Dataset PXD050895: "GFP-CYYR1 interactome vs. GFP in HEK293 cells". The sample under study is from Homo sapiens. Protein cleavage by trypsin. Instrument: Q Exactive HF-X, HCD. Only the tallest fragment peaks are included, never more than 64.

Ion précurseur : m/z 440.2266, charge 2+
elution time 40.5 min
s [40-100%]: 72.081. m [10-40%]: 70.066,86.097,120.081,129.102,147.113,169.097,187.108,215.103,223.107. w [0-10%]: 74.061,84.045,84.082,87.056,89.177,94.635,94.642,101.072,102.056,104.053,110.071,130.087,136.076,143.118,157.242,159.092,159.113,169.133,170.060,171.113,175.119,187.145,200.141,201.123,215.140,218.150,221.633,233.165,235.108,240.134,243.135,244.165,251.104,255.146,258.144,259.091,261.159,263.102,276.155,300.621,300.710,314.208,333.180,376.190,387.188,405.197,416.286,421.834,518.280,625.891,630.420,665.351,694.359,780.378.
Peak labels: 72.081 = V immonium, 84.045 = E-H2O immonium, 84.082 = K-NH3 immonium, 86.097 = L/I immonium, 102.056 = E immonium, 120.081 = F immonium, 129.102 = y1-H2O, 130.087 = y1-NH3, 147.113 = y1, 187.108 = a2, 215.103 = b2, 215.140 = internal IE-CO, 233.165 = internal FI-CO, 235.108 = internal DF-CO, 243.135 = internal IE, 258.144 = y2-H2O, 259.091 = internal EE, 261.159 = internal FI, 263.102 = internal DF, 276.155 = y2, 333.180 = y5(2+), 376.190 = internal DFI, 387.188 = y3-H2O, 405.197 = y3, 518.280 = y4, 665.351 = y5, 780.378 = y6
Match: VDFIEEK 0.99
Modified residues: none | Molecular formula: C40H62N8O14 | Theoretical neutral mass: 878.4385 Da | Precursor error: +0.1 ppm | Share of listed intensity explained: 70% | Bonds covered: 6 of 6 | Protein match: Large ribosomal subunit protein mL39 (MRPL39, Q9NYK5) | Observed mass: 878.439 Da